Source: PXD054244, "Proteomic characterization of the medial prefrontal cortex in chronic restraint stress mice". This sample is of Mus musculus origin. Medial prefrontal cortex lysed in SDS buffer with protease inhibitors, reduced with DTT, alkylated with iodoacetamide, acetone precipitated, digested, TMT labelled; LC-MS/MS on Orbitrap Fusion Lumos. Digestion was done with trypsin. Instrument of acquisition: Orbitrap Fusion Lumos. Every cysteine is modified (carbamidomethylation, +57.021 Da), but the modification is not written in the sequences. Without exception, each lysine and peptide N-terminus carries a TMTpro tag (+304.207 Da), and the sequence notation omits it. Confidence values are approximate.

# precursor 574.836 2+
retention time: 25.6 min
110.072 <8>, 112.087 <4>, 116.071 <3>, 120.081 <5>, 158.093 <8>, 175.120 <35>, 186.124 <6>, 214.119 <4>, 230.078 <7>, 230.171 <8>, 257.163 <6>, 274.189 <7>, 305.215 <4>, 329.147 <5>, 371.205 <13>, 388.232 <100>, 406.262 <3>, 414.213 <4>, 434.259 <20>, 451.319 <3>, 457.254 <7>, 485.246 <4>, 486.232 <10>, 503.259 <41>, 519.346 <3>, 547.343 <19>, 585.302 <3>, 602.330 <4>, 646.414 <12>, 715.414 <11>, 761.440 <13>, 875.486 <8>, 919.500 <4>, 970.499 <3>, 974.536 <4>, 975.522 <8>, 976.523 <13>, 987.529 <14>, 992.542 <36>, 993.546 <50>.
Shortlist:
#1 ELVDNVR (75%)
Precursor neutral mass: 1147.657 Da
Fragment assignments: 388.23 is y3, 503.26 is y4, 175.12 is y1, 434.26 is b1, 547.34 is b2, 761.44 is b4, 371.21 is y3-NH3, 646.41 is b3, 715.41 is y6, 486.23 is y4-NH3, 158.09 is y1-NH3, 875.49 is b5, 274.19 is y2, 230.08 is int. DN, 257.16 is y2-NH3, 186.12 is int. NV-CO, 329.15 is int. VDN, 305.22 is tag ion, 485.25 is y4-H2O, 112.09 is R-NH3 immonium, 602.33 is y5, 214.12 is int. NV, 585.30 is y5-NH3, 519.35 is a2, 406.26 is a1